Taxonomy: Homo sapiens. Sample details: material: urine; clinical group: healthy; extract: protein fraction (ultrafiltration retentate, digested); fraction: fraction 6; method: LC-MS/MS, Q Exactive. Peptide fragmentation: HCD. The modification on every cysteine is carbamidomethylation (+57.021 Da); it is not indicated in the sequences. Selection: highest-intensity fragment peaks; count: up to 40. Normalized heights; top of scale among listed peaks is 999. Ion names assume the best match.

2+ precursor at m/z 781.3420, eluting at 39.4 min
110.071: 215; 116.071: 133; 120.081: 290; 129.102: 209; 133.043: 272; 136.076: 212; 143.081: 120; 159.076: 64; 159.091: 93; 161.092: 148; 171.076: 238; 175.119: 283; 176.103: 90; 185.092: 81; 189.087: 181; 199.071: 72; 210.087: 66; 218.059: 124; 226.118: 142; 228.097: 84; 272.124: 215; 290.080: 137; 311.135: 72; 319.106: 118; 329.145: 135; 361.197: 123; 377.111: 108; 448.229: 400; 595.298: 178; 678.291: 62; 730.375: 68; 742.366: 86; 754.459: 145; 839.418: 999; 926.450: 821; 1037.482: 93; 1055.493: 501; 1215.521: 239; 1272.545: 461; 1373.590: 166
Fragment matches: 175.12: y1 +R, 361.20: y2 +W, 448.23: y3 +S, 595.30: y4 +F, 742.37: y5 +F, 839.42: y6 +P, 926.45: y7 +S, 1055.49: y8 +E, 1215.52: y9 +C, 1272.55: y10 +G, 1373.59: y11 +T, 189.09: b2 +ST, 1037.48: y8-H2O, 678.29: y11-H2O^2, 171.08: b2-H2O, 272.12: b3-H2O, 329.15: b4-H2O, 161.09: a2, 159.08: internal TG, 185.09: internal SP, 218.06: internal GC, 290.08: internal CE, 319.11: internal TGC, 377.11: internal CES, 120.08: F immonium, 133.04: C(cam) immonium, 159.09: W immonium
Best hit: STTGCESPFFSWR, 99%
Calculated monoisotopic mass: 1560.6667 Da
Precursor error: +1.7 ppm
Intensity explained: 80%
Backbone bonds with an ion: 11 of 12
Source protein: Vascular cell adhesion protein 1 (VCAM1, P19320)
Position in protein: 48-60
Taxon: Homo sapiens
Neutral mass: 1560.669 Da
Residues the ladder does not order: S1-T2